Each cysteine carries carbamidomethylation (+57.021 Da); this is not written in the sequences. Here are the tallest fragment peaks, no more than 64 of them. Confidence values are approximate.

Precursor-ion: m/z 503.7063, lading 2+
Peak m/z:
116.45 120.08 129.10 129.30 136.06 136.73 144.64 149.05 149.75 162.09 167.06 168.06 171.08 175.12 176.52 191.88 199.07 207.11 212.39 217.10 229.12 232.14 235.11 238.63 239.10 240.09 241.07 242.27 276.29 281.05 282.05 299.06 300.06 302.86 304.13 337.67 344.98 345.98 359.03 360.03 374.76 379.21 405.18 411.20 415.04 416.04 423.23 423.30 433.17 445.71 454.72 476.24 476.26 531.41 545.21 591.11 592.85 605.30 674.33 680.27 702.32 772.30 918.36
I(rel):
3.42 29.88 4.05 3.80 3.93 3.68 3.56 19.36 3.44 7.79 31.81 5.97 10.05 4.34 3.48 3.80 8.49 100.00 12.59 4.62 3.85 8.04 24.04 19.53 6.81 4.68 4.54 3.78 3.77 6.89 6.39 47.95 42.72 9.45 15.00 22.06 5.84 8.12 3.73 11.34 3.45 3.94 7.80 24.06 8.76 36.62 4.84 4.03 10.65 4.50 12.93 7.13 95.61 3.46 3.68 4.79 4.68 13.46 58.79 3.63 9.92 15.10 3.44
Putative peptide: SFS[Phospho]EPFGR [99%]
Modifications: phosphorylation on S3
Molecular formula: C42H60N11O16P
Monoisotopic mass: 1005.3957 Da
Precursor mass error: +2.3 ppm
Matched intensity: 53%
Bonds covered: 6 of 7
Measured neutral mass: 1005.398 Da
Order not shown by the fragments: S1-F2
Assigned peaks: F immonium = 120.08, y1 = 175.12, a2 = 207.11, b2-H2O = 217.10, y2 = 232.14, b2 = 235.11, y4^2 = 238.63, b3-H3PO4 = 304.13, y6-H3PO4^2 = 337.67, y3 = 379.21, y7-H3PO4^2 = 411.20, b4-H3PO4 = 433.17, precursor-H3PO4^2 = 454.72, y4 = 476.26, y5 = 605.30, y6-H3PO4 = 674.33, y6 = 772.30

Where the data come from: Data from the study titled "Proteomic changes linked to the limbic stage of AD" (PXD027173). Organism: Homo sapiens. The protein sample was treated with trypsin for digestion. Fragmentation was carried out by HCD, with Q Exactive HF as the instrument.